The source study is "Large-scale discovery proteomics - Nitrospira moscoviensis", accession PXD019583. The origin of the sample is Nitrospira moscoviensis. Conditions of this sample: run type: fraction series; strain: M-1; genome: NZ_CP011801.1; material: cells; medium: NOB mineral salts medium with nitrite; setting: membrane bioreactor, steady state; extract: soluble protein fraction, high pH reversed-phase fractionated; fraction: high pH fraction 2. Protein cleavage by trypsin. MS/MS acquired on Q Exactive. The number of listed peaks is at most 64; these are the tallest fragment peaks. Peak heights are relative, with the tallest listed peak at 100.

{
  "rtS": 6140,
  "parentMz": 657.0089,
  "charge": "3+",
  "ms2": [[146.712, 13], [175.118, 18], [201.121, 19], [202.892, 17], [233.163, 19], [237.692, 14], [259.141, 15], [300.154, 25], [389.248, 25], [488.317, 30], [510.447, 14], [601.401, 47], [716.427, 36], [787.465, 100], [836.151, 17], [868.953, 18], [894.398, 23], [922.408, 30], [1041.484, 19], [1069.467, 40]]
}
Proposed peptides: {"MTGREEFAFLADLVLTR": 0.99}
PTMs: none
Molecular formula: C88H141N23O26S
Calculated mass: 1968.0139 Da
Precursor mass error: -4.6 ppm
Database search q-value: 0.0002
From protein: Putative Peptidase U62, TldE-like (NITMOv2_4830, A0A0K2GJR6)
Protein positions: 13-29
Residues the ladder does not order: M1-A8, L15-T16
Identified fragments: 175.118 -> y1, 259.141 -> y2-NH3, 300.154 -> internal LAD, 389.248 -> y3, 488.317 -> y4, 601.401 -> y5, 716.427 -> y6, 787.465 -> y7, 922.408 -> b8, 1041.484 -> a9, 1069.467 -> b9